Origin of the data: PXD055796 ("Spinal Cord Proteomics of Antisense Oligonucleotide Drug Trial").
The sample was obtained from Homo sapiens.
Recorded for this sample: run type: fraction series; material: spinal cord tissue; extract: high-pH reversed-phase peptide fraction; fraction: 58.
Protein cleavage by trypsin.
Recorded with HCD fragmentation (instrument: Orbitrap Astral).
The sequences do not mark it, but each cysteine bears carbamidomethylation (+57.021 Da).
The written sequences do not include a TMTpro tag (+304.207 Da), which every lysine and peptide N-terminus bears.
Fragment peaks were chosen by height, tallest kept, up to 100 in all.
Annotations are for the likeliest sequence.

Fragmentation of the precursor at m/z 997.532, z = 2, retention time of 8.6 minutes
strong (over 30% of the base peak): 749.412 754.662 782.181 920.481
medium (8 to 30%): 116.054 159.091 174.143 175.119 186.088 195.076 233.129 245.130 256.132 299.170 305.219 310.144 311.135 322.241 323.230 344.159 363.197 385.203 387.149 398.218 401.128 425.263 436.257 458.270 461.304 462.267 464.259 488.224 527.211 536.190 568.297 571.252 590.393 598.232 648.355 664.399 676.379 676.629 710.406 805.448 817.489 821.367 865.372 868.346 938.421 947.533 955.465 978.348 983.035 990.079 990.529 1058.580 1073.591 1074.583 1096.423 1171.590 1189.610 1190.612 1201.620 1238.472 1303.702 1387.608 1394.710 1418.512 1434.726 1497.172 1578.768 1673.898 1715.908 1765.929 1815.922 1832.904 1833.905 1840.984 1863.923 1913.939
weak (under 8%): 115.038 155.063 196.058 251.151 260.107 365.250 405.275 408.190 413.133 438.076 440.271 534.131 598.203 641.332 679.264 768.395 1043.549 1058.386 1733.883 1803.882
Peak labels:
ion	m/z
y1	175.119
y3	363.197
y4	462.267
y7	817.489
y9	1074.583
y10	1189.610
b4	805.448
b5	920.481
y10-H2O	1171.590
a1	405.275
Potential peptides:
1. QQMLDQEELLVSTR (90%)
Chemical formula: C78[13C]7H145N21[15N]2O29S | Explained intensity: 11% | Bond coverage: 6 of 13 | Source protein: Kinesin heavy chain isoform 5A (KIF5A, Q12840) | Location: 447-460 | Species: Homo sapiens | Observed mass: 1993.049 Da | Stretches of unproven order: Q1-L4, Q6-E7, E8-L10, S12-T13